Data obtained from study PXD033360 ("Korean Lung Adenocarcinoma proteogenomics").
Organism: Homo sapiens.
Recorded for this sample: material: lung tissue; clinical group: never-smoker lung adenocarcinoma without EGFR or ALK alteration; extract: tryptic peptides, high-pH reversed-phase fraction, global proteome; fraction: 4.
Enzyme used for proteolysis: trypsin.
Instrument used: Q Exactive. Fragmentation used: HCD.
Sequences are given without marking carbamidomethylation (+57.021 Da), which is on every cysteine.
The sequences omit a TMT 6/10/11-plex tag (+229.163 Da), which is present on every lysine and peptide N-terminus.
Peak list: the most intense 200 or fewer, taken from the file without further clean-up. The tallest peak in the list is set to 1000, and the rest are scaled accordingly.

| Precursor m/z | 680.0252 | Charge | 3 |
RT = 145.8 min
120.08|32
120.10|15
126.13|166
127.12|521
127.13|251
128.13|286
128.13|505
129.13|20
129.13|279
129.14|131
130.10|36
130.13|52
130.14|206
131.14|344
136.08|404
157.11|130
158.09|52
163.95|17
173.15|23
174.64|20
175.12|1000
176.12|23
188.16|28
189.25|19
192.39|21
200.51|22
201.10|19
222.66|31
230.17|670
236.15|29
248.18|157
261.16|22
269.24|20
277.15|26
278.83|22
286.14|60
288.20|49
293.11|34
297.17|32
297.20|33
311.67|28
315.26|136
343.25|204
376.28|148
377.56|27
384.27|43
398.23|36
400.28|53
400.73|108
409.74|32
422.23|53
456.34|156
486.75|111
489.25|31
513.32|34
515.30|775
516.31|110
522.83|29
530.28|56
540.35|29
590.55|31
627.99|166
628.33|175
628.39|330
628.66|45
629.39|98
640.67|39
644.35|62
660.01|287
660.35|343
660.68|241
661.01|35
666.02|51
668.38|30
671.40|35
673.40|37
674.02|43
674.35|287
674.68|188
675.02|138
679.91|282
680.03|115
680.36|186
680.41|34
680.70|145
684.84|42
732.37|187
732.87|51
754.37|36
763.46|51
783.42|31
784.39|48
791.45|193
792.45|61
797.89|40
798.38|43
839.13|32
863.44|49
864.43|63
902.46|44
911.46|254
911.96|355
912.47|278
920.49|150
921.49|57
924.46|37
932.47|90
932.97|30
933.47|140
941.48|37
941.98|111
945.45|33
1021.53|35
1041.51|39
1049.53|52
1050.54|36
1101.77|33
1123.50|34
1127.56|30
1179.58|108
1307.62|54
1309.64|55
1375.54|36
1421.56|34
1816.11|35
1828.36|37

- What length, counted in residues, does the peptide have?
  The peptide is 14 residues long.

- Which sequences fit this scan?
  LGDLYEEEMRELRR
Confidence in the match: very high

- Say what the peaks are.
  tag reporter (126.13) | tag reporter (127.12) | tag reporter (127.13) | tag reporter (128.13) | tag reporter (128.13) | tag reporter (129.13) | tag reporter (129.13) | tag reporter (129.14) | tag reporter (130.13) | tag reporter (130.14) | tag reporter (131.14) | imm Y (136.08) | y1-H2O (157.11) | y1-NH3 (158.09) | y1 (175.12) | y1 M+1 (176.12) | y3 2+ (222.66) | cleaved tag (230.17) | int LY (277.15) | int GDL (286.14) | int YE (293.11) | a1 (315.26) | b1 (343.25) | b2 (400.28) | y6-NH3 2+ (422.23) | b3 (515.30) | b3 M+1 (516.31) | int MREL (530.28) | b4 (628.39) | b4 M+1 (629.39) | parent-H2O 3+ (674.02) | parent-NH3 3+ (674.35) | parent-NH3 3+ M+1 (674.68) | parent-NH3 3+ M+2 (675.02) | parent 3+ (680.03) | parent 3+ M+1 (680.36) | parent 3+ M+2 (680.70) | a5 (763.46) | b5 (791.45) | b5 M+1 (792.45) | b11 2+ (797.89) | b6 (920.49) | b6 M+1 (921.49) | b13 2+ (932.47) | b13 2+ M+1 (932.97) | b7 (1049.53) | b7 M+1 (1050.54)

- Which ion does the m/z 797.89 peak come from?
  What appears at m/z 797.89 is b11 2+, namely the first 11 residues (LGDLYEEEMRE), charge 2+.

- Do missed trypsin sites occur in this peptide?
  No cut occurred after R10 and R13, so the count is 2.

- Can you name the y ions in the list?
  y1 and y3.

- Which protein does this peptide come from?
  Vimentin (VIM, P08670), residues 146 to 159.